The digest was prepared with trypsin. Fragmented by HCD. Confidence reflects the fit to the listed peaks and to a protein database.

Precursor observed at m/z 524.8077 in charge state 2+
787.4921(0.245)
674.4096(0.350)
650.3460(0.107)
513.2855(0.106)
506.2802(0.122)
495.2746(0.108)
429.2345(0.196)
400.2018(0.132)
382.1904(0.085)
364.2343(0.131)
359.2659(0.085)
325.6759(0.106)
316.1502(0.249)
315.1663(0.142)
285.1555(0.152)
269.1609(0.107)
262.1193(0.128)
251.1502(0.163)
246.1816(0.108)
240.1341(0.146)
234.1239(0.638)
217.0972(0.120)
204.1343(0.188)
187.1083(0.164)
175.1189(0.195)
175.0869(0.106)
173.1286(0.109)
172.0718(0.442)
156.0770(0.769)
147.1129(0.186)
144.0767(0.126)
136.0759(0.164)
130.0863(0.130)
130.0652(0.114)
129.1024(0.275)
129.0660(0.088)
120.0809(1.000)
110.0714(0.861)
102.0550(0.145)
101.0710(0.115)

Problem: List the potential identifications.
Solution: NFISDLLVK
Reliability: very high
Next best: none in contention

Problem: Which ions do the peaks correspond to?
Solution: immonium F at 120.0809, y1-H2O at 129.1024, y1-NH3 at 130.0863, y1 at 147.1129, a2 at 234.1239, y2 at 246.1816, b2 at 262.1193, internal-ISD at 316.1502, y3 at 359.2659, internal-ISDL at 429.2345, y6 at 674.4096, y7 at 787.4921

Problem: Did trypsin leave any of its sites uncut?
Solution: No missed cleavages.

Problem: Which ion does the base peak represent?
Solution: m/z 120.0809 is identified as immonium F, representing the immonium ion of phenylalanine.

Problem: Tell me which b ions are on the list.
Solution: b2.

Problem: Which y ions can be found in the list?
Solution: y1, y2, y3, y6 and y7.